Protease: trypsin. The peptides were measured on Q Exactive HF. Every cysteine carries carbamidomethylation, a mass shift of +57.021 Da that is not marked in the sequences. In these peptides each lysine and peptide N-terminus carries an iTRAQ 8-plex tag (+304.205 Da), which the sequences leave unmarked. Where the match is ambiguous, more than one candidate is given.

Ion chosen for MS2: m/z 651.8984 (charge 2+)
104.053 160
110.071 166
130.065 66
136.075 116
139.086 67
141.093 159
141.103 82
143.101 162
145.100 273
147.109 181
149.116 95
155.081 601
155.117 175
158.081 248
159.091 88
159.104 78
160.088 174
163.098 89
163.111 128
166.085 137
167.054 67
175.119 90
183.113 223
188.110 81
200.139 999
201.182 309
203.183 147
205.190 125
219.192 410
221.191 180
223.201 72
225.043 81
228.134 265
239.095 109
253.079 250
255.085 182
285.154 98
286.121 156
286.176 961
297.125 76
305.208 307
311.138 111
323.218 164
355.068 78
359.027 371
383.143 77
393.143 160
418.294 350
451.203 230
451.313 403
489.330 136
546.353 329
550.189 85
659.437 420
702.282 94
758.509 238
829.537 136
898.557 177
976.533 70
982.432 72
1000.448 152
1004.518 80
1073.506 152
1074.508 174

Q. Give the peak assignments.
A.
286.176	y3
418.294	b1
489.330	b2
546.353	b3
659.437	b4
758.509	b5
829.537	b6
898.557	b7-H2O

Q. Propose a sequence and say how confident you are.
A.
1) LAGIVASTPGL: very high